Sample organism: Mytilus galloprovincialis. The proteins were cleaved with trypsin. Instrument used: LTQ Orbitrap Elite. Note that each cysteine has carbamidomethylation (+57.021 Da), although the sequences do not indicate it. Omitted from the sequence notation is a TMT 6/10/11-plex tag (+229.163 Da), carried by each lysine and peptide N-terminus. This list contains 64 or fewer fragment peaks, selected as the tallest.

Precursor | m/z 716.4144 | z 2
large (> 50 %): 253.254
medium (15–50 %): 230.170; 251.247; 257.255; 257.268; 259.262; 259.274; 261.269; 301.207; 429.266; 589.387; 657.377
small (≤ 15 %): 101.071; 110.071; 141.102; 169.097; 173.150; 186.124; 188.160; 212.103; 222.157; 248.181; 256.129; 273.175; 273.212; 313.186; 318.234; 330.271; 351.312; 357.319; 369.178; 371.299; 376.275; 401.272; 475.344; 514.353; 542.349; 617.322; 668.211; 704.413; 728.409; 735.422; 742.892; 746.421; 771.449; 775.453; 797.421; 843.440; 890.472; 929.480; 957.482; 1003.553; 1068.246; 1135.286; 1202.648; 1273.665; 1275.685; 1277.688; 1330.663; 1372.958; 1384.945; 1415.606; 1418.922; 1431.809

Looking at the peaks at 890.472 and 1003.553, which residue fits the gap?
Observed 113.081, residue mass 113.084, matched to leucine or isoleucine (L/I).

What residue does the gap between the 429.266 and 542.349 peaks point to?
It works out to 113.083, which fits leucine or isoleucine (L/I) (residue mass 113.084).

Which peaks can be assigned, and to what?
| m/z | ion |
|---|---|
| 376.275 | y1 +K |
| 475.344 | y2 +V |
| 589.387 | y3 +N |
| 704.413 | y4 +N[+0.9840] |
| 775.453 | y5 +A |
| 890.472 | y6 +D |
| 1003.553 | y7 +L |
| 301.207 | b1 +A |
| 429.266 | b2 +Q |
| 542.349 | b3 +L |
| 657.377 | b4 +D |
| 728.409 | b5 +A |
| 843.440 | b6 +N[+0.9840] |
| 957.482 | b7 +N |
| 273.212 | a1 |
| 401.272 | a2 |
| 514.353 | a3 |
| 101.071 | imm Q |
| 230.170 | whole tag |

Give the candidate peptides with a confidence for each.
1. AQLDAN[+0.9840]NVK (0.99)

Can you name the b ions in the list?
b1, b2, b3, b4, b5, b6 and b7.

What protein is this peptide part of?
Clathrin heavy chain (MGAL_10B026917, A0A8B6GYC9), residues 1120 to 1128.